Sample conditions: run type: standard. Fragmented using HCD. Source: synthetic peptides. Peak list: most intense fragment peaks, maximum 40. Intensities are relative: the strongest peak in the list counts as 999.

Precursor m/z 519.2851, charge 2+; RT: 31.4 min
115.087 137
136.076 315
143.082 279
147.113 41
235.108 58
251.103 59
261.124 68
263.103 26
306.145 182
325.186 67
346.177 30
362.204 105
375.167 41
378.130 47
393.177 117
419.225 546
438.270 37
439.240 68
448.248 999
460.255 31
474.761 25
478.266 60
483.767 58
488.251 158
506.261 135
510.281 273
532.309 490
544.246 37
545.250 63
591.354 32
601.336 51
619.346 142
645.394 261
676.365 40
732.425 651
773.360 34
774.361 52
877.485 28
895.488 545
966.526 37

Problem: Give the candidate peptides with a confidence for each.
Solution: AAYSLLGSQK
Match probability: 99%

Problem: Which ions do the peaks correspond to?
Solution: a2 at 115.09, Y immonium at 136.08, b2 at 143.08, y1 at 147.11, AY internal at 235.11, YS internal at 251.10, b3 at 306.15, y3 at 362.20, b4-H2O at 375.17, b4 at 393.18, y4 at 419.23, y8-H2O++ at 439.24, y8++ at 448.25, y9-H2O++ at 474.76, a5 at 478.27, y9++ at 483.77, b5-H2O at 488.25, b5 at 506.26, precursor-H2O++ at 510.28, y5 at 532.31, a6 at 591.35, b6-H2O at 601.34, b6 at 619.35, y6 at 645.39, b7 at 676.37, y7 at 732.43, y8-H2O at 877.49, y8 at 895.49, y9 at 966.53

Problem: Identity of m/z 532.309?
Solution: Peak m/z 532.309 -> y5: the last 5 residues (LGSQK), charge 1+.

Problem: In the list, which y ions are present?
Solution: y1, y3, y4, y5, y6, y7, y8 and y9.

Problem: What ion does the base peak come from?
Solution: The ion y8++ accounts for m/z 448.248: the last 8 residues (YSLLGSQK), charge 2+.